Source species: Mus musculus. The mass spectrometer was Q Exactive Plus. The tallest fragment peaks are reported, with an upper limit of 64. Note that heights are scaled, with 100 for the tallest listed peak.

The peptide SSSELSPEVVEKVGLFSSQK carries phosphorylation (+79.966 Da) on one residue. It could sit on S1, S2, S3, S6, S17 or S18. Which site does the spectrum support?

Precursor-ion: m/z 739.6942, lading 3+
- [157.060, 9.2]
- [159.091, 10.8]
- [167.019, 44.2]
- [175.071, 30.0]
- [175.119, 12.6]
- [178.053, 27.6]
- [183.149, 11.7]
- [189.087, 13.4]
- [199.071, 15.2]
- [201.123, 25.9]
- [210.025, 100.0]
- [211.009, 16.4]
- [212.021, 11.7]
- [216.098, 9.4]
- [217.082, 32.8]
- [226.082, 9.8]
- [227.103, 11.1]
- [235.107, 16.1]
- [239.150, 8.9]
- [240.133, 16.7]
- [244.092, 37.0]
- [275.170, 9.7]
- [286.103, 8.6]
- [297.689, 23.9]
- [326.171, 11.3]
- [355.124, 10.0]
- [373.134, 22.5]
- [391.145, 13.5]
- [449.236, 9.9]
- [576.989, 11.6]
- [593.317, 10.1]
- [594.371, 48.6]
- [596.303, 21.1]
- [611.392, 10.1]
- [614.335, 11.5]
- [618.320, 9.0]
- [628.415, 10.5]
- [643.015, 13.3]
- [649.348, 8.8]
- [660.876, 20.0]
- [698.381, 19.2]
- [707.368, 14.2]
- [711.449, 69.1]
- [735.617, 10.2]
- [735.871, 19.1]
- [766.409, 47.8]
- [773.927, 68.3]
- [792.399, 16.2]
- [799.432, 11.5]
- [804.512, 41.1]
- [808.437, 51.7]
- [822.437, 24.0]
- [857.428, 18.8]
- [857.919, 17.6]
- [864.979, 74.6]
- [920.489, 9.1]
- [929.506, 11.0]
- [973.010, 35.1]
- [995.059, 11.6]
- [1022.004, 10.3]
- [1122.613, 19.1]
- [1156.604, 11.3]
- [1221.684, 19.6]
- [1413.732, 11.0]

The modification resides on S6; written in full, SSSELS(+79.97)PEVVEKVGLFSSQK. S6, not S3, is consistent with b4 at 391.145 and y15^2+ at 857.428. On the basis of b2 at 175.071, b4 at 391.145 and y15^2+ at 857.428, the site that fits is S6, not S2. Looking at b2 at 175.071, b4 at 391.145 and y15^2+ at 857.428, the match is with S6, not with S1.

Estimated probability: 99%
Fragment ions: b2-H2O = 157.06; b2 = 175.07; b3-H2O = 244.09; y2 = 275.17; internal PEV = 326.17; b4-H2O = 373.13; b4 = 391.15; y4 = 449.24; y5 = 596.30; y12^2+ = 660.88; y7 = 766.41; y14^2+ = 773.93; y15-H3PO4^2+ = 808.44; y15^2+ = 857.43; y15^2+ M+1 = 857.92; y16-H3PO4^2+ = 864.98; y17-H3PO4^2+ = 929.51; y18-H3PO4^2+ = 973.01; y18^2+ = 1022.00; y10 = 1122.61; y11 = 1221.68